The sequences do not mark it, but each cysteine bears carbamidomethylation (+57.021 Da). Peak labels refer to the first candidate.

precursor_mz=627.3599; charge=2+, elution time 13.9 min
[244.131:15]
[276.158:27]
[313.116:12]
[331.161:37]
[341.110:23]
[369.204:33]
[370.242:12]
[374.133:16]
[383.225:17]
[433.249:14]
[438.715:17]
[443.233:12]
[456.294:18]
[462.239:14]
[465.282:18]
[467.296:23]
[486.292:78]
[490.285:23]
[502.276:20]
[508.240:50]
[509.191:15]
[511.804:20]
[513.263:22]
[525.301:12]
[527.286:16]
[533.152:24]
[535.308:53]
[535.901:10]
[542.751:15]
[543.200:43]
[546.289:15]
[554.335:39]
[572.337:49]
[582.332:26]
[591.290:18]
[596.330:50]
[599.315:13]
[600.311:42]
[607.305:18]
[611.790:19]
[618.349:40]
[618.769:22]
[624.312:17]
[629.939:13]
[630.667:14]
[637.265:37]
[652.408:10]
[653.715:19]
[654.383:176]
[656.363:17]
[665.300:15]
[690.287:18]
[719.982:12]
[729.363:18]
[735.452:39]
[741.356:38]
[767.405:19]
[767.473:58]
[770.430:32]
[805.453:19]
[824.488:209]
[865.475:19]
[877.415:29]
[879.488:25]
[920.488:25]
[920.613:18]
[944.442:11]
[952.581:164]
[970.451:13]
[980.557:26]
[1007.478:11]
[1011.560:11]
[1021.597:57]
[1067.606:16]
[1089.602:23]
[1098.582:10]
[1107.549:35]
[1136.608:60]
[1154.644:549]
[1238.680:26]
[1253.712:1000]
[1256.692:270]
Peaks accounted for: 276.158: y2, 331.161: int(SN(deam)K), 433.249: b9²⁺, 486.292: y4, 525.301: y10-H2O²⁺, 582.332: b6-H2O, 618.349: precursor-H2O²⁺, 654.383: y6, 767.473: y7, 824.488: y8, 865.475: b9, 952.581: y9, 1067.606: y10, 1089.602: b11-H2O, 1154.644: y11, 1253.712: precursor
Top candidate: VSN(deam)KGLPAPIEK
How sure: very strong, 99%
Elemental formula: C56H96N14O18; Precursor mass error: +2.0 ppm; Matched intensity: 58%; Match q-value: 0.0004; Protein: Immunoglobulin heavy constant gamma 2 (IGHG2, P01859); Position in protein: 202-213; Species: Homo sapiens; Order taken from the database: P7-A8, E11-K12

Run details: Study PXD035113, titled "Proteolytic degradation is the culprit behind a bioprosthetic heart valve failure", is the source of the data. The sample material stems from Homo sapiens. Peptides were produced with trypsin as the protease. Note that the instrument was maXis.